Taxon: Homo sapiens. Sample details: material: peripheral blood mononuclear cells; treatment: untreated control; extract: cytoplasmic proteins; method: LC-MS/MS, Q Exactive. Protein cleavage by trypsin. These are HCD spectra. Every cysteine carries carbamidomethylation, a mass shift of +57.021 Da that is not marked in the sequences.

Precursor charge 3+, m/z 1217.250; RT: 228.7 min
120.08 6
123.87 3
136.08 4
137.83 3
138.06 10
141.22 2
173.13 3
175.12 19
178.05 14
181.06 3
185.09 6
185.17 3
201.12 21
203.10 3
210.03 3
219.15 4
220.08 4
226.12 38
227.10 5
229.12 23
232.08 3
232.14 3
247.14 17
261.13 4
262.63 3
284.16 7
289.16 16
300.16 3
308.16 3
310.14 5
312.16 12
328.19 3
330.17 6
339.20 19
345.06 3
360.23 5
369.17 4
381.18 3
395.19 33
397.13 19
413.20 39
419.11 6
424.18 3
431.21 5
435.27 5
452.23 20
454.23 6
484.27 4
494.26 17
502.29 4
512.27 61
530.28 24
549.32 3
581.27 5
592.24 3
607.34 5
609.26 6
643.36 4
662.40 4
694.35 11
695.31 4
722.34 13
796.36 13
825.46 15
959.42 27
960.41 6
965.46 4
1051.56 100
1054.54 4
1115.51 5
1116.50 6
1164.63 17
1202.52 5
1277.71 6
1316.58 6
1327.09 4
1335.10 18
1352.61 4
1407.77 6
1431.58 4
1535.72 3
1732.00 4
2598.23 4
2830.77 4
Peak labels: immonium Y = 136.08 | y1 = 175.12 | a2 = 201.12 | b2 = 229.12 | y2 = 232.14 | y3 = 289.16 | int. AN[Deamidated]I = 300.16 | int. PPD = 310.14 | b3-H2O = 312.16 | b3 = 330.17 | int. IPQ = 339.20 | b4-H2O = 413.20 | int. PPDN = 424.18 | b4 = 431.21 | y4 = 452.23 | a5 = 502.29 | b5-H2O = 512.27 | b5 = 530.28 | y5 = 581.27 | b6 = 643.36 | y6 = 695.31 | y7 = 796.36 | y8 = 959.42 | y10 = 1115.51 | y12 = 1316.58 | y24^2 = 1335.10
Proposed peptides: {"DITTVIPQIPPDNAN[Deamidated]IIECIDNSGVYTNEYGGR": 0.50, "DITTVIPQIPPDN[Deamidated]ANIIECIDNSGVYTNEYGGR": 0.45}
From protein: Desmoglein-1 (DSG1, Q02413)
Position in protein: 608-640
Species: Homo sapiens